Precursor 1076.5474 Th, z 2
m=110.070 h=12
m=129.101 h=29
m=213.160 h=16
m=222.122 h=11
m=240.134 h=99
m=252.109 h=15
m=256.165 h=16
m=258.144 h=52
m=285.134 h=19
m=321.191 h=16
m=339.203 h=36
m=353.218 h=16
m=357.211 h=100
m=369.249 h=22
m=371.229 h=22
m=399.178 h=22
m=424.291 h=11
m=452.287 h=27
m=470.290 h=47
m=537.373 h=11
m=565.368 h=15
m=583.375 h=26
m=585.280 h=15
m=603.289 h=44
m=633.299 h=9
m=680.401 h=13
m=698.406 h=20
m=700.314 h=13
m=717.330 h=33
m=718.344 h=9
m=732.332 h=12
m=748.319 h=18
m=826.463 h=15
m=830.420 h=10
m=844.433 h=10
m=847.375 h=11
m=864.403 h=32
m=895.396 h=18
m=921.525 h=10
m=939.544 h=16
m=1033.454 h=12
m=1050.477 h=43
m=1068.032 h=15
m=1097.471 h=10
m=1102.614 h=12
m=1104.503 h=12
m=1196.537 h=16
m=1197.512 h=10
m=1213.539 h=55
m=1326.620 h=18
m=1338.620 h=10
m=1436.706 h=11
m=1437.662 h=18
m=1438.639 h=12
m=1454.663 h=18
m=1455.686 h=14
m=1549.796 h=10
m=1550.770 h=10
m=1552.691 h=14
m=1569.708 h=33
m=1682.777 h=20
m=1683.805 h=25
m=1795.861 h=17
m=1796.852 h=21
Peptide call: EKVLLDQIYWFNHFSNV (firm)
Mods: none; Explained intensity: 73%; Bond coverage: 11 of 16; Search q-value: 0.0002
Peak annotations:
m=110.070 h=12 = imm(H)
m=129.101 h=29 = unassigned
m=213.160 h=16 = int VL
m=222.122 h=11 = unassigned
m=240.134 h=99 = b2-H2O
m=252.109 h=15 = int NH
m=256.165 h=16 = unassigned
m=258.144 h=52 = b2
m=285.134 h=19 = int HF
m=321.191 h=16 = unassigned
m=339.203 h=36 = b3-H2O
m=353.218 h=16 = unassigned
m=357.211 h=100 = b3
m=369.249 h=22 = unassigned
m=371.229 h=22 = unassigned
m=399.178 h=22 = int FNH
m=424.291 h=11 = unassigned
m=452.287 h=27 = b4-H2O
m=470.290 h=47 = b4
m=537.373 h=11 = unassigned
m=565.368 h=15 = b5-H2O
m=583.375 h=26 = b5
m=585.280 h=15 = y5-H2O
m=603.289 h=44 = y5
m=633.299 h=9 = unassigned
m=680.401 h=13 = b6-H2O
m=698.406 h=20 = b6
m=700.314 h=13 = y6-NH3
m=717.330 h=33 = y6
m=718.344 h=9 = unassigned
m=732.332 h=12 = unassigned
m=748.319 h=18 = unassigned
m=826.463 h=15 = b7
m=830.420 h=10 = unassigned
m=844.433 h=10 = unassigned
m=847.375 h=11 = y7-NH3
m=864.403 h=32 = y7
m=895.396 h=18 = unassigned
m=921.525 h=10 = b8-H2O
m=939.544 h=16 = b8
m=1033.454 h=12 = y8-NH3
m=1050.477 h=43 = y8
m=1068.032 h=15 = parent-NH3++
m=1097.471 h=10 = unassigned
m=1102.614 h=12 = b9
m=1104.503 h=12 = unassigned
m=1196.537 h=16 = unassigned
m=1197.512 h=10 = unassigned
m=1213.539 h=55 = y9
m=1326.620 h=18 = y10
m=1338.620 h=10 = unassigned
m=1436.706 h=11 = unassigned
m=1437.662 h=18 = y11-NH3
m=1438.639 h=12 = unassigned
m=1454.663 h=18 = y11
m=1455.686 h=14 = unassigned
m=1549.796 h=10 = b12
m=1550.770 h=10 = unassigned
m=1552.691 h=14 = y12-NH3
m=1569.708 h=33 = y12
m=1682.777 h=20 = y13
m=1683.805 h=25 = unassigned
m=1795.861 h=17 = y14
m=1796.852 h=21 = y14 isotope

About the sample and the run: Conditions of this sample: organism: Saccharomyces cerevisiae. The proteins had been digested by trypsin. The data were collected using HCD fragmentation.